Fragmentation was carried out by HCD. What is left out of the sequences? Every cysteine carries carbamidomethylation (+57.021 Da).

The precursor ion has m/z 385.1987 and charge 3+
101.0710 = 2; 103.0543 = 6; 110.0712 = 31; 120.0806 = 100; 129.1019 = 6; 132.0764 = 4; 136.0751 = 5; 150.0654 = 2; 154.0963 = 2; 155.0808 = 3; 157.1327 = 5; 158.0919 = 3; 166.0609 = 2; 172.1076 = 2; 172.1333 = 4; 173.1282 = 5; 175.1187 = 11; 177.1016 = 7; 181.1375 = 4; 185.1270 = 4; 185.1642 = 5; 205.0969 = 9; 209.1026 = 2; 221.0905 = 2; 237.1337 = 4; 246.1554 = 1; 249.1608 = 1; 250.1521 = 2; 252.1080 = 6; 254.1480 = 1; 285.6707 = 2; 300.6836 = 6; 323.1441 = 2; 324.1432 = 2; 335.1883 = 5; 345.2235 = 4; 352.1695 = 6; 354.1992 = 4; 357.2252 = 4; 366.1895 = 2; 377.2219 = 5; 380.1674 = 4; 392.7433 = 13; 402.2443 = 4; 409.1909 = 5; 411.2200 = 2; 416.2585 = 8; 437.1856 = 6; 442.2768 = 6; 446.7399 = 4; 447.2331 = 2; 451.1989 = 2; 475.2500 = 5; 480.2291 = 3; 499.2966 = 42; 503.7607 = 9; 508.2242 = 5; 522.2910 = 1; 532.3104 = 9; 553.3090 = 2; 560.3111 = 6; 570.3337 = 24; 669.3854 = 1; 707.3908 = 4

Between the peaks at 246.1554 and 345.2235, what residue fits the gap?
A difference of 99.0681 is observed; it matches valine (V), residue mass 99.0684.

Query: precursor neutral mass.
1152.574 Da, the result of (m/z minus 1.00728) times 3.

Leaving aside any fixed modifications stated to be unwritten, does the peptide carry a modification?
No reportable modification.

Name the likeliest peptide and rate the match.
FGGAGGHAPGVAR
Match confidence: confident, 99%
Not ruled out: -

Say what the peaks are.
120.0806 Imm-F, 499.2966 y5, 110.0712 Imm-H, 570.3337 y6, 175.1187 y1, 503.7607 y12^2, 205.0969 b2, 177.1016 a2, 252.1080 internal GGH, 475.2500 y11^2, 402.2443 y4, 707.3908 y7, 446.7399 y10^2, 345.2235 y3, 354.1992 y7^2, 158.0919 y1-17, 155.0808 internal PG, 209.1026 internal HA, 323.1441 internal AGGH, 285.6707 y6^2, 553.3090 y6-17, 250.1521 y5^2, 411.2200 y9^2, 246.1554 y2, 254.1480 internal PGV

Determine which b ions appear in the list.
b2.